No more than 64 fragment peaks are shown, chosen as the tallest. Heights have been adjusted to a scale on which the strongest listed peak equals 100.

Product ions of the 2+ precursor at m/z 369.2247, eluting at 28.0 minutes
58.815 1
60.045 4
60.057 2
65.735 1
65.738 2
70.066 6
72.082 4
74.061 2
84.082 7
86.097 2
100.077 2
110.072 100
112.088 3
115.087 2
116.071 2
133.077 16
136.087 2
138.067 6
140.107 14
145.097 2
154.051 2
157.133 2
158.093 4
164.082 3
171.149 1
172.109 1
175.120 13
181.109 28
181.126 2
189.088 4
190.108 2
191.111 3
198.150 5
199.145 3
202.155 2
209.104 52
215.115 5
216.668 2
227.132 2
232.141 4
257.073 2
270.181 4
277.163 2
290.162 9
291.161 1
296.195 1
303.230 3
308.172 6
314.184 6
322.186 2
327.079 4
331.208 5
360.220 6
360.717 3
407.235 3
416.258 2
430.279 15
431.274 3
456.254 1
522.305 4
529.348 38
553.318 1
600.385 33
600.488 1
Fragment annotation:
175.120: y1 +R
232.141: y2 +G
331.208: y3 +V
430.279: y4 +V
529.348: y5 +V
600.385: y6 +A
209.104: b2 +HA
308.172: b3 +V
158.093: y1-NH3
215.115: y2-NH3
314.184: y3-NH3
290.162: b3-H2O
181.109: a2
360.220: precursor-H2O++
360.717: precursor-NH3++
171.149: VV-CO internal
199.145: VV internal
270.181: AVV internal
72.082: V immonium
110.072: H immonium
112.088: R-NH3 immonium
Suggested sequence: HAVVVGR
Estimated confidence: 99%
Modifications: none
Chemical formula: C32H56N12O8
Share of listed intensity explained: 72%
Backbone bonds with an ion: 6 of 6
Organism: Homo sapiens
Neutral mass: 736.435 Da

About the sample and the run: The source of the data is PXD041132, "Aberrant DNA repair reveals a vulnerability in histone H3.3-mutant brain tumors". Sample from Homo sapiens. The sample: strain: U2OS; material: cells (histone gel bands from total extract). The protease used was trypsin. For these measurements the instrument was Q Exactive HF and fragmentation was done by HCD.